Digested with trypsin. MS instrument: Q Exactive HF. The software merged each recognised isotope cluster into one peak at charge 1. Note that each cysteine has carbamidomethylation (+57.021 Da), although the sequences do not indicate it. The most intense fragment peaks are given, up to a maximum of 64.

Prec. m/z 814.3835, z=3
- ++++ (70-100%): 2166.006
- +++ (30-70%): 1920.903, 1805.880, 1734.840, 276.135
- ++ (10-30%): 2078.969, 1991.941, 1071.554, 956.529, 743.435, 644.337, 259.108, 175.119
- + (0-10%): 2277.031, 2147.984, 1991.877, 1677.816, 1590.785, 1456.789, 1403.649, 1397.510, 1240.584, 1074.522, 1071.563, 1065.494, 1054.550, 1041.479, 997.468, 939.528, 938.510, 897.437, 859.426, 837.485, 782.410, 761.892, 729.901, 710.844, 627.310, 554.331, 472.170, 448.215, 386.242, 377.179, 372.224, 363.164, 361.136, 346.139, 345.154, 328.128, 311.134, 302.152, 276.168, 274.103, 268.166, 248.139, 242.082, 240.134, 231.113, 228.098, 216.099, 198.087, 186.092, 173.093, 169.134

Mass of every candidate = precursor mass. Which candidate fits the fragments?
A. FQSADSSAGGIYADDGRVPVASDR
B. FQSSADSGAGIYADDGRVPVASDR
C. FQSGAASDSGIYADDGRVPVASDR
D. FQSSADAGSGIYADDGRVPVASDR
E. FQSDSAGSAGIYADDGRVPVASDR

FQSSADAGSGIYADDGRVPVASDR, choice D. Tally of matched b and y ions: 14 for A, 16 for B, 14 for C, 18 for D and 14 for E.

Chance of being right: 99%
Labelled peaks: 175.119 -> y1 | 216.099 -> y4-17^2 | 248.139 -> a2 | 259.108 -> b2-17 | 268.166 -> internal-PVA | 274.103 -> internal-SAD | 276.135 -> b2 | 345.154 -> b3-18 | 346.139 -> b3-17 | 361.136 -> internal-SSAD | 363.164 -> b3 | 377.179 -> y3 | 448.215 -> y4 | 627.310 -> y6-17 | 644.337 -> y6 | 710.844 -> y13^2 | 938.510 -> y9-18 | 956.529 -> y9 | 997.468 -> b20^2 | 1071.554 -> y10 | 1240.584 -> y12-17 | 1403.649 -> y13-17 | 1590.785 -> y15 | 1677.816 -> y16 | 1734.840 -> y17 | 1805.880 -> y18 | 1920.903 -> y19 | 1991.941 -> y20 | 2078.969 -> y21 | 2147.984 -> y22-18 | 2166.006 -> y22 | 2277.031 -> y23-17